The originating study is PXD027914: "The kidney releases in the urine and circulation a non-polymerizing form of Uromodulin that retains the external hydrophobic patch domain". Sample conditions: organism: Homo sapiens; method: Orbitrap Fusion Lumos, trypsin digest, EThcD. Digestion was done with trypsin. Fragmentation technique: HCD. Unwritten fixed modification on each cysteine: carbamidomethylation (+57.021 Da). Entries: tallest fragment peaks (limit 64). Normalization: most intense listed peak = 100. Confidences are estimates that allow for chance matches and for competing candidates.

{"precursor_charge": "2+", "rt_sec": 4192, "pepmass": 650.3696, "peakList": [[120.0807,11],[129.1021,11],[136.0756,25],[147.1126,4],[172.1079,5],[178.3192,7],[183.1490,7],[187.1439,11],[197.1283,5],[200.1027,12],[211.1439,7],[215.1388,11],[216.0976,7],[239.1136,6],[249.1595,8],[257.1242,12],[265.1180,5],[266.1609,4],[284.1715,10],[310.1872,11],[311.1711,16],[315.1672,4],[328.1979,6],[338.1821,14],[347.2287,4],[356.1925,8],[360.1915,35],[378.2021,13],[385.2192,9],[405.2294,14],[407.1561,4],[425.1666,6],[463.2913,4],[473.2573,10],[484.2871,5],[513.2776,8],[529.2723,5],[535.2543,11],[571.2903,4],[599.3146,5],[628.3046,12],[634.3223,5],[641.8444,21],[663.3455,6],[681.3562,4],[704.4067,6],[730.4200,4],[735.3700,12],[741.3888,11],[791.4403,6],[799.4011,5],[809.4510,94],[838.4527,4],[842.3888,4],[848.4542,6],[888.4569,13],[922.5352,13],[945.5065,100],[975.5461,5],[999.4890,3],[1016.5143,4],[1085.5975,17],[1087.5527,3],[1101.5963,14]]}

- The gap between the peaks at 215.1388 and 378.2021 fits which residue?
  The residue mass of tyrosine (Y) is 163.0633, which matches the gap of 163.0633.

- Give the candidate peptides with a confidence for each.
  LTYLPLDVTHK (firm)

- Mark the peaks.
  147.11 (y1) | 284.17 (y2) | 385.22 (y3) | 484.29 (y4) | 599.31 (y5) | 809.45 (y7) | 405.23 (y7++) | 922.54 (y8) | 1085.60 (y9) | 215.14 (b2) | 378.20 (b3) | 129.10 (y1-H2O) | 266.16 (y2-H2O) | 791.44 (y7-H2O) | 197.13 (b2-H2O) | 360.19 (b3-H2O) | 187.14 (a2) | 183.15 (internal-LP-CO) | 211.14 (internal-LP) | 239.11 (internal-TH) | 265.12 (internal-TY) | 338.18 (internal-VTH) | 663.35 (internal-PLDVTH) | 136.08 (imm. Y)
Probable second peptide in the scan: QAGVPLTVCIDK/2 at m/z 650.85, with 200.10 (b2) | 257.12 (b3) | 356.19 (b4) | 535.25 (y4) | 634.32 (y5) | 735.37 (y6) | 848.45 (y7) | 945.51 (y8) | 1101.60 (y10)